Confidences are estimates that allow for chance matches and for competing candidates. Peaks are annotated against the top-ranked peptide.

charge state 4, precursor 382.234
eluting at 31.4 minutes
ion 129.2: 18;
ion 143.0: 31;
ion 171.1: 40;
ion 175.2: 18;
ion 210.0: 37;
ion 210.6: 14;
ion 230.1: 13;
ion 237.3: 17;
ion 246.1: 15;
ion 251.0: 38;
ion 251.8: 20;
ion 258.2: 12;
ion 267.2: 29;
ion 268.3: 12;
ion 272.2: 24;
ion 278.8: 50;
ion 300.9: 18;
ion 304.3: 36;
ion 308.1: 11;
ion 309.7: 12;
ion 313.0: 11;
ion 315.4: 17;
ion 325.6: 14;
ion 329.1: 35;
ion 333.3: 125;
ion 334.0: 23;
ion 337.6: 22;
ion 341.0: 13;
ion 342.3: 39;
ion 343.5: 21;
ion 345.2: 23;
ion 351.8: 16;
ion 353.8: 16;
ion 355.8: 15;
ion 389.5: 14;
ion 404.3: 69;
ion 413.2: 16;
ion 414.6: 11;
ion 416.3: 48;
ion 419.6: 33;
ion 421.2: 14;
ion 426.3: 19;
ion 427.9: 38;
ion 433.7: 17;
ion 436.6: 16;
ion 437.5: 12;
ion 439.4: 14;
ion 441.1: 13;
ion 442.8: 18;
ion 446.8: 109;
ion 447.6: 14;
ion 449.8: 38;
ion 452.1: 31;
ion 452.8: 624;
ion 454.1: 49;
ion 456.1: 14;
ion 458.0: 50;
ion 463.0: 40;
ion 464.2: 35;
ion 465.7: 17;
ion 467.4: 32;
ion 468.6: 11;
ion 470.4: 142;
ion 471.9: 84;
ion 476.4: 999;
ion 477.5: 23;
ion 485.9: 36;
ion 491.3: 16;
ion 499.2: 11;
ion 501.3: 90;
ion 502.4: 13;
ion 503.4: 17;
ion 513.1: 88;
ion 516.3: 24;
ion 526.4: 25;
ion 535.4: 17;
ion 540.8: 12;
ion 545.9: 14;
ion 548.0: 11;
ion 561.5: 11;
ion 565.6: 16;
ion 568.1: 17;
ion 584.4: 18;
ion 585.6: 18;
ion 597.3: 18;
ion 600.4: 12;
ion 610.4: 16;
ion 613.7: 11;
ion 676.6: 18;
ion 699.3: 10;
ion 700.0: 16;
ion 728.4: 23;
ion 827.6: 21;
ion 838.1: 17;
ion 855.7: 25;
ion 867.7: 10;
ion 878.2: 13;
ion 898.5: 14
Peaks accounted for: 333.3 -> y3; 404.3 -> y4; 501.3 -> y5; 728.4 -> y7; 471.9 -> y9^2; 452.8 -> y13^3; 476.4 -> y14^3; 171.1 -> b2; 446.8 -> y13-18^3; 470.4 -> y14-18^3; 467.4 -> b5-18; 502.4 -> y5 isotope
Proposed sequence: VAGKEVTIKVPAGTR
Confidence: 99%
Mods: none
Calculated monoisotopic mass: 1524.8988 Da
Share of listed intensity explained: 56%
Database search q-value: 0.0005
Protein match: von Willebrand factor A domain-containing protein 8 (Vwa8, Q8CC88)
Residues: 395-409
Species: Mus musculus
Precursor neutral mass: 1524.907 Da
Order not shown by the fragments: G3-V6, T7-I8, K9-V10, G13-R15

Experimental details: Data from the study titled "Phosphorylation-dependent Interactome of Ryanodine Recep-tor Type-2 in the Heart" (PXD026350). The material is from Mus musculus. Experimental condition: material: heart ventricle lysate. Proteolysis was carried out with trypsin. Instrument = LTQ Orbitrap Discovery; fragmentation = CID. Fragments were measured at unit resolution, so match them within 0.5 m/z.